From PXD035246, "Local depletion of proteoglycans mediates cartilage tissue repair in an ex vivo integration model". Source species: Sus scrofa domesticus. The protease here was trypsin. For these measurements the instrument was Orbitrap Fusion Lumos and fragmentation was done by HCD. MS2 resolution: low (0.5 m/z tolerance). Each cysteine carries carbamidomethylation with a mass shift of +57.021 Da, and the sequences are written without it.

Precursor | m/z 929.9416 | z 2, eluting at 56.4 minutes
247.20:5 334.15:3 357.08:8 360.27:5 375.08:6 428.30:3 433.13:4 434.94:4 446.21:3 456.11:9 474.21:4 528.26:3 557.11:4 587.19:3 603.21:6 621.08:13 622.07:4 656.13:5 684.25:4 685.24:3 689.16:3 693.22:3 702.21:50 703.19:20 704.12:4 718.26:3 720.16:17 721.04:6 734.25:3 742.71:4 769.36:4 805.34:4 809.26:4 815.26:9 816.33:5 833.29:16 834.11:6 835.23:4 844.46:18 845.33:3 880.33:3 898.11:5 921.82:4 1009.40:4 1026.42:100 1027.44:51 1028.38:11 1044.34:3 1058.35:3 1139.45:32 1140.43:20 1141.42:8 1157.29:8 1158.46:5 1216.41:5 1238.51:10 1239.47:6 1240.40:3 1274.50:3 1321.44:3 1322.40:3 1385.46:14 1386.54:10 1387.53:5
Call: N(deam)GDSVM(ox)VLPNIPEEEAK
Estimated confidence: 85%
Modified residues: deamidation on N1 and oxidation on M6
Calculated mass: 1857.8666 Da
Annotated peaks:
247.20 5 unassigned
334.15 3 unassigned
357.08 8 b4-H2O
360.27 5 unassigned
375.08 6 b4
428.30 3 unassigned
433.13 4 unassigned
434.94 4 unassigned
446.21 3 a5
456.11 9 b5-H2O or y8-H2O 2+
474.21 4 unassigned
528.26 3 unassigned
557.11 4 unassigned
587.19 3 y5-H2O
603.21 6 b6-H2O
621.08 13 b6
622.07 4 b6 iso1
656.13 5 unassigned
684.25 4 unassigned
685.24 3 unassigned
689.16 3 unassigned
693.22 3 y12 2+
702.21 50 y6
703.19 20 unassigned
704.12 4 unassigned
718.26 3 unassigned
720.16 17 b7
721.04 6 b7 iso1
734.25 3 unassigned
742.71 4 y13 2+
769.36 4 unassigned
805.34 4 a8
809.26 4 unassigned
815.26 9 y7
816.33 5 unassigned
833.29 16 b8
834.11 6 b8 iso1
835.23 4 unassigned
844.46 18 unassigned
845.33 3 unassigned
880.33 3 unassigned
898.11 5 unassigned
921.82 4 unassigned
1009.40 4 y9-NH3
1026.42 100 y9
1027.44 51 y9 iso1
1028.38 11 unassigned
1044.34 3 b10
1058.35 3 unassigned
1139.45 32 y10
1140.43 20 unassigned
1141.42 8 unassigned
1157.29 8 b11
1158.46 5 b11 iso1
1216.41 5 unassigned
1238.51 10 y11
1239.47 6 y11 iso1
1240.40 3 unassigned
1274.50 3 unassigned
1321.44 3 unassigned
1322.40 3 unassigned
1385.46 14 y12
1386.54 10 y12 iso1
1387.53 5 unassigned